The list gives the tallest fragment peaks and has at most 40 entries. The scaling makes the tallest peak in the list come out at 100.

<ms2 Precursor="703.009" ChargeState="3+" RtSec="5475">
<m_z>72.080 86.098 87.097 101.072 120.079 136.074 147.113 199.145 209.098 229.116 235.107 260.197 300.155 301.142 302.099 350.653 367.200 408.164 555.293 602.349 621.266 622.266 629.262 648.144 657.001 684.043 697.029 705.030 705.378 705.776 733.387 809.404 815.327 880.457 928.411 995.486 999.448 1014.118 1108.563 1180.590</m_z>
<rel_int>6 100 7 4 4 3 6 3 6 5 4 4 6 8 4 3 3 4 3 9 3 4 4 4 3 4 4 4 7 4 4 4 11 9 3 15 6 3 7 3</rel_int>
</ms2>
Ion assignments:
y1 +K 147.113
y2 +L 260.197
y5 +QDV 602.349
y6 +M 733.387
y6++ 367.200
y7 +F 880.457
y8 +D 995.486
y9 +I 1108.563
b5 629.262
b7 +AD 815.327
b8 +L 928.411
b9 +A 999.448
int DL 229.116
int ADL 300.155
int DAD 302.099
imm(V) 72.080
imm(L/I) 86.098
imm(Q) 101.072
imm(F) 120.079
Candidates, best first: {"WNNVDADLAIDFMQDVLK": "99%"}
Mods: none; Molecular formula: C94H143N23O30S; Calculated monoisotopic mass: 2106.0092 Da; Explained intensity: 70%; Bonds covered: 10 of 17; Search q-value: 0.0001; Organism: Methylotuvimicrobium alcaliphilum; Residues whose order the peaks leave open: W1-D5, A6-D7, Q14-V16

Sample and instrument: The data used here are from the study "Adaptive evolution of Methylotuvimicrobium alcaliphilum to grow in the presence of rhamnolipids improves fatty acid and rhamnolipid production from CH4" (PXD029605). Sample source (organism): Methylotuvimicrobium alcaliphilum 20Z. Recorded for this sample: material: cells; medium: Pi medium with methane. Proteins were proteolysed with trypsin. MS instrument: 6550 iFunnel Q-TOF LC/MS.